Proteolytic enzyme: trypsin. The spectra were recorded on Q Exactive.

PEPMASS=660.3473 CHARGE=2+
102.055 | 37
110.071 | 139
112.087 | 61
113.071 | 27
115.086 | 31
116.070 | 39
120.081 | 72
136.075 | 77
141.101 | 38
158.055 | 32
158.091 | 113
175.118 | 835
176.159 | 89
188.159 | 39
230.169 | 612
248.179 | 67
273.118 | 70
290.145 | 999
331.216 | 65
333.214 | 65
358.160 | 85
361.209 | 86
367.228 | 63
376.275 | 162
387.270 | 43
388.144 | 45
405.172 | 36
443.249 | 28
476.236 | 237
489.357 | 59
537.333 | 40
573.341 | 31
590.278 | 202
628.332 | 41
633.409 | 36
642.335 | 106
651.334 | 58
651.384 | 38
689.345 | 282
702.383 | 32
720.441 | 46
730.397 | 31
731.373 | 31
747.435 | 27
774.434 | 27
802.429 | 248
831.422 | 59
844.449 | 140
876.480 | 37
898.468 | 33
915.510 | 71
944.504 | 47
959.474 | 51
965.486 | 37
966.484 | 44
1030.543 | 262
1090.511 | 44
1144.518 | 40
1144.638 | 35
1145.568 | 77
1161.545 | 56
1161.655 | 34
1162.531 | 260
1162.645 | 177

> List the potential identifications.
(+229.16)-MDNVLIDDR
Chance of being right: 99%

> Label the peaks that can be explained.
112.087 imm R-NH3
158.091 y1-NH3
175.118 y1
230.169 tag ion
273.118 y2-NH3
290.145 y2
333.214 a1
361.209 b1
388.144 y3-NH3
405.172 y3
476.236 b2
590.278 b3
651.334 precursor-H2O^2
689.345 b4
774.434 a5
802.429 b5
844.449 y7
915.510 b6
959.474 y8
1030.543 b7
1145.568 b8

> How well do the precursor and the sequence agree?
theoretical_mz=660.3450; error=+3.5 ppm.